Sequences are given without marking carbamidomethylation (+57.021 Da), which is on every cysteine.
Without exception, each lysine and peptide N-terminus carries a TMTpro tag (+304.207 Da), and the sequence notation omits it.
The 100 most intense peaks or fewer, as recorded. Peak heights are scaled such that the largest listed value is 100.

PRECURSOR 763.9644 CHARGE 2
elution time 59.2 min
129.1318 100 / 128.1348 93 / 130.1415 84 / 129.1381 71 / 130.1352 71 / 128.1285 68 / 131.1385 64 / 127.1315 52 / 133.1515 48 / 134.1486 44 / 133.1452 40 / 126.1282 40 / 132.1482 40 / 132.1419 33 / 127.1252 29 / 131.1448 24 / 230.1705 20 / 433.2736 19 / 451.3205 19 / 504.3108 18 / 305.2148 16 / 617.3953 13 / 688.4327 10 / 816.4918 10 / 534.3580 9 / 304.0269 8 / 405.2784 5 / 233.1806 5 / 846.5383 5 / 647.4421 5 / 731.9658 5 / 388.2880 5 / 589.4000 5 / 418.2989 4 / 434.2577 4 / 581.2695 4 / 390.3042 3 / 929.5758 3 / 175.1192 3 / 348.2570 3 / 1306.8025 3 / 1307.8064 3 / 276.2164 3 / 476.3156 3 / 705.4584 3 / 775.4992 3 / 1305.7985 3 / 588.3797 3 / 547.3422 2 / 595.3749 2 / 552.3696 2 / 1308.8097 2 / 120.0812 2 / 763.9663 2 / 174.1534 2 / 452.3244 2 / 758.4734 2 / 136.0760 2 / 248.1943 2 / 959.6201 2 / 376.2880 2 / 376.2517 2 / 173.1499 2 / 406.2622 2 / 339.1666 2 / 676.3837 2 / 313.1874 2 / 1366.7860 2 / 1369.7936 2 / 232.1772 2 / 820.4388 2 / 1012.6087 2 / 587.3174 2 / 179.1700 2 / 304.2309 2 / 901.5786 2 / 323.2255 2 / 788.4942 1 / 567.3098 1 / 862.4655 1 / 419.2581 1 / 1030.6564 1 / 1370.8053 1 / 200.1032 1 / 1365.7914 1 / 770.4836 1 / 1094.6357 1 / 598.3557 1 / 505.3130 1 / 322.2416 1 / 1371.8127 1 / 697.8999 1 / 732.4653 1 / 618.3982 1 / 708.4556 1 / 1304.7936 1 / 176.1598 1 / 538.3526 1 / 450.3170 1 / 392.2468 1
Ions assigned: 451.3205 [y1+ +K]; 598.3557 [y2+ +M(+15.99)]; 433.2736 [b1+ +Q]; 504.3108 [b2+ +A]; 617.3953 [b3+ +I]; 688.4327 [b4+ +A]; 816.4918 [b5+ +Q]; 929.5758 [b6+ +L]; 534.3580 [y2-CH4SO+]; 647.4421 [y3-CH4SO+]; 775.4992 [y4-CH4SO+]; 846.5383 [y5-CH4SO+]; 959.6201 [y6-CH4SO+]; 1030.6564 [y7-CH4SO+]; 1012.6087 [b7-CH4SO+]; 405.2784 [a1+]; 476.3156 [a2+]; 589.4000 [a3+]; 788.4942 [a5+]; 901.5786 [a6+]; 731.9658 [precursor-CH4SO++]; 763.9663 [precursor++]; 313.1874 [internal IAQ]; 305.2148 [tag ion]; 126.1282 [reporter ion]; 127.1252 [reporter ion]; 127.1315 [reporter ion]; 128.1285 [reporter ion]; 128.1348 [reporter ion]; 129.1318 [reporter ion]; 129.1381 [reporter ion]; 130.1352 [reporter ion]; 130.1415 [reporter ion]; 131.1385 [reporter ion]; 131.1448 [reporter ion]; 132.1419 [reporter ion]; 132.1482 [reporter ion]; 133.1452 [reporter ion]; 133.1515 [reporter ion]; 134.1486 [reporter ion]; 452.3244 [y1+ isotope]; 505.3130 [b2+ isotope]; 618.3982 [b3+ isotope]; 732.4653 [precursor-CH4SO++ isotope]
Leading candidate: QAIAQLM(+15.99)K
How sure: near certain
Theoretical neutral mass: 1525.9147 Da; Explained intensity: 89%; Protein: Bile acid-CoA:amino acid N-acyltransferase (Baat, Q63276); Taxon: Rattus norvegicus; Neutral mass: 1525.914 Da

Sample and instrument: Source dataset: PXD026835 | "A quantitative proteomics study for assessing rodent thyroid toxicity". Organism: Rattus norvegicus. Tissue lysed in RIPA buffer with inhibitors; SP3 digestion with trypsin; TMTpro 16-plex labelling; two fractions; nano-LC (UltiMate 3000, NanoMate ESI) on Q Exactive HF, top-15 data-dependent acquisition. Conditions of this sample: strain: Wistar (RjHan:WI), male; material: liver; fraction: 1. The digest was prepared with trypsin. For these measurements the instrument was Q Exactive HF and fragmentation was done by HCD.